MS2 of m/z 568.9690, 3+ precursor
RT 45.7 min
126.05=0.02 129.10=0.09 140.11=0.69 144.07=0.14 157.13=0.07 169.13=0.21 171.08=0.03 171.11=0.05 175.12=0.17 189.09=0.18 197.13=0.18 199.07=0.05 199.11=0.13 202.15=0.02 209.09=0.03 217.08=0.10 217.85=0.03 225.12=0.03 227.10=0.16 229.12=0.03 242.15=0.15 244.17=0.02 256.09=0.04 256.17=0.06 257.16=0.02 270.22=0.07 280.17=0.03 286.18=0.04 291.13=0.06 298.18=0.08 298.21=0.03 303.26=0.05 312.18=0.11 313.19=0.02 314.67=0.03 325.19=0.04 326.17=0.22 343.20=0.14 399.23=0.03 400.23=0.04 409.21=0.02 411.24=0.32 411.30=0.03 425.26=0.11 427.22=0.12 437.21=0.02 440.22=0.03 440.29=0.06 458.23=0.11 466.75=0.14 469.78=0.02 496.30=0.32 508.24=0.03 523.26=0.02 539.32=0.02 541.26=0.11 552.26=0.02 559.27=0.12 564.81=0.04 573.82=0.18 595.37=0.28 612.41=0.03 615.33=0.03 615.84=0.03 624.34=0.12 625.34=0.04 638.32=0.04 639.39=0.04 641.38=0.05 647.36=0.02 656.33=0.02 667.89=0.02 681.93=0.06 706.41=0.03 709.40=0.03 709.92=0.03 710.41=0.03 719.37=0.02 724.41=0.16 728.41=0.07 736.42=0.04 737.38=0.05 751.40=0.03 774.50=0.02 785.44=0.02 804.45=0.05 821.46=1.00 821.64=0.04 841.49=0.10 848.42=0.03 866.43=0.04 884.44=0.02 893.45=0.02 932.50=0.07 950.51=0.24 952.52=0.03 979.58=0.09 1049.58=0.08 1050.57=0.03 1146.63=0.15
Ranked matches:
1. DTGK[+56.0262]TPVEPEVAIHR [highly likely, 90%]
Chemical formula: C74H121N21O25; Precursor error: +0.5 ppm; Matched intensity: 68%; Bond coverage: 12 of 14; Organism: Homo sapiens
Labelled peaks: 821.46: y7 | 411.24: y7(2+) | 496.30: y4 | 595.37: y5 | 950.51: y8 | 326.17: internal PVE | 169.13: internal PV-28 | 189.09: a2 | 197.13: internal PV | 573.82: y10(2+) | 175.12: y1 | 227.10: internal EP | 724.41: y6 | 1146.63: y10 | 242.15: internal GK[+56.0262] | 343.20: internal TGK[+56.0262] | 466.75: y8-18(2+) | 199.11: internal TP | 427.22: internal TPVE | 559.27: b5 | 624.34: y11(2+) | 312.18: y2 | 541.26: b5-18 | 425.26: y3 | 458.23: b4 | 217.08: b2 | 1049.58: y9 | 298.18: internal TPV | 932.50: y8-18 | 199.07: b2-18 | 171.11: internal VA | 737.38: b7-18 | 866.43: b8-18 | 325.19: internal TGK[+56.0262]-18 | 638.32: b6-18 | 286.18: internal K[+56.0262]T | 256.09: b3-18 | 564.81: y10-18(2+) | 706.41: y6-18 | 280.17: internal TPV-18 | 229.12: internal VE | 209.09: internal EP-18 | 884.44: b8 | 656.33: b6

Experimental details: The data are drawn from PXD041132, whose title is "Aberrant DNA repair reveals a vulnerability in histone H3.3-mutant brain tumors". The sample material stems from Homo sapiens. Conditions of this sample: strain: U2OS; material: cells (histone gel bands from total extract). The digestion used trypsin. The instrument was Q Exactive HF, and the fragmentation method was HCD.